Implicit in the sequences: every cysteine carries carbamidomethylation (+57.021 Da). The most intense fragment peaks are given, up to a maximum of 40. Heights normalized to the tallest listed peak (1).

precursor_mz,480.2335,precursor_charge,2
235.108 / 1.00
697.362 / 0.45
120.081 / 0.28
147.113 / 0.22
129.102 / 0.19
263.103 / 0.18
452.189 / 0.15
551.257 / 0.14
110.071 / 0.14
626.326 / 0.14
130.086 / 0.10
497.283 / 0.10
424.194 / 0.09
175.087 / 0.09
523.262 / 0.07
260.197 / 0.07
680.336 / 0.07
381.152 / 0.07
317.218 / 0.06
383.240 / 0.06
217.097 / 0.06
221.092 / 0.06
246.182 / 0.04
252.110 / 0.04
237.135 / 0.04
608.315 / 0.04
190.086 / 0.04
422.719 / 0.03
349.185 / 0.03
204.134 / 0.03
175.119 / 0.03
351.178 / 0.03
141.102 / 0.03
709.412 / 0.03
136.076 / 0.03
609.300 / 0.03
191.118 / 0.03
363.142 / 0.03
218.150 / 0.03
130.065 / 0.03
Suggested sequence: DFAENHVK
Match confidence: 99%
Not ruled out: none
PTMs: none | Chemical formula: C42H62N12O14 | Calculated monoisotopic mass: 958.4508 Da | Mass error: +1.7 ppm | Intensity explained: 79% | Protein: Chemotaxis protein (GQ588_03170, A0A857DFY5) | Residues: 2-9 | Organism: Dehalobacter restrictus | Observed mass: 958.452 Da
Fragment ions:
a(2): 235.108
y(6): 697.362
Imm-F: 120.081
y(1): 147.113
y(1)-18: 129.102
b(2): 263.103
int AENH: 452.189
Imm-H: 110.071
y(5): 626.326
y(1)-17: 130.086
y(4): 497.283
y(6)-17: 680.336
int ENH: 381.152
y(3): 383.240
y(2): 246.182
int NH: 252.110
int HV: 237.135
y(5)-18: 608.315
y(7)^2: 422.719
y(6)^2: 349.185
int NHV: 351.178
y(5)-17: 609.300
int ENH-18: 363.142

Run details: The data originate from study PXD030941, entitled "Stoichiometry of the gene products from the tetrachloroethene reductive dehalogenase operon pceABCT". The sample was sourced from Dehalobacter restrictus. Digested with trypsin. Precursors were fragmented using HCD; instrument: Orbitrap Exploris 480.